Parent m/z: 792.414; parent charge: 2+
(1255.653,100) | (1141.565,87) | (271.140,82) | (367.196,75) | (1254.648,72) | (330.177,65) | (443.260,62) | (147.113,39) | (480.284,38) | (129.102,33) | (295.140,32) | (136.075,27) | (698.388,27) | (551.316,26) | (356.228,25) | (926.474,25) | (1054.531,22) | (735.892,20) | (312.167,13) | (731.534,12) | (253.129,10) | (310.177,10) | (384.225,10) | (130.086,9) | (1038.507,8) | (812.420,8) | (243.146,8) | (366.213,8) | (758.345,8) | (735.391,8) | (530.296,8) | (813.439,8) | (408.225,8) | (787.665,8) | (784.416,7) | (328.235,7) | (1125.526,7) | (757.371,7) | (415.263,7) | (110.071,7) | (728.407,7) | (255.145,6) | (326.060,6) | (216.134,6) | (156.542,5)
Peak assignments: 147.113 y(1)+, 310.177 y(2)+, 367.196 y(3)+, 480.284 y(4)+, 551.316 y(5)+, 698.388 y(6)+, 812.420 y(7)+, 926.474 y(8)+, 1054.531 y(9)+, 1141.565 y(10)+, 1254.648 y(11)+, 330.177 b(2)+, 443.260 b(3)+, 530.296 b(4)+, 129.102 y(1)-H2O+, 130.086 y(1)-NH3+, 312.167 b(2)-H2O+, 415.263 a(3)+, 328.235 int(K[GG]L-CO), 356.228 int(K[GG]L), 136.075 Imm-Y, 1255.653 y(11)+ isotope
Call: SK[GG]LSQNNFALGYK - confident
PTMs: a diglycine remnant of ubiquitin on K2
Matched intensity: 73%
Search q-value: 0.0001
Source protein: Non-selective voltage-gated ion channel VDAC3 (Vdac3, Q60931)
Location: 162-174
Precursor neutral mass: 1582.813 Da
Order not shown by the fragments: S1-K2

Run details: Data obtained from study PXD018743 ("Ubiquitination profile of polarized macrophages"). The sample was prepared from Mus musculus. Experimental condition: material: macrophages; treatment: lipopolysaccharide; extract: K-ε-GG ubiquitin remnant peptide enrichment. Cleaved with trypsin. These are HCD spectra acquired on Q Exactive.